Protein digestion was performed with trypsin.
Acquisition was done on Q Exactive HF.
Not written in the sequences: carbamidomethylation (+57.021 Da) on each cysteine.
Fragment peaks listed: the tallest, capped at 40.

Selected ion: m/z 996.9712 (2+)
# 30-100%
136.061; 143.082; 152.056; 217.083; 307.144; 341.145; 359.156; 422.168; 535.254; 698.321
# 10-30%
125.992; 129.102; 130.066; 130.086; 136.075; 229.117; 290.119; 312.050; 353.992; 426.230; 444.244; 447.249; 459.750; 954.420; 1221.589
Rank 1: AATDIDANGPLQQYLDCK
How sure: probable
Runners-up: none found
Modifications: only the fixed ones
Formula: C84H133N23O31S
Error: +1.0 ppm
Share of listed intensity explained: 62%
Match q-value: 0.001
From protein: X8 domain-containing protein (PROFUN_12155, A0A2P6N8B9)
Position in protein: 184-201
Species: Planoprotostelium fungivorum
Neutral mass: 1991.928 Da
Annotated peaks:
307.144 → y2
422.168 → y3
535.254 → y4
698.321 → y5
1221.589 → y10
143.082 → b2
359.156 → b4
129.102 → y1-H2O
130.086 → y1-NH3
290.119 → y2-NH3
341.145 → b4-H2O
217.083 → int. TD
229.117 → int. DI
136.075 → imm Y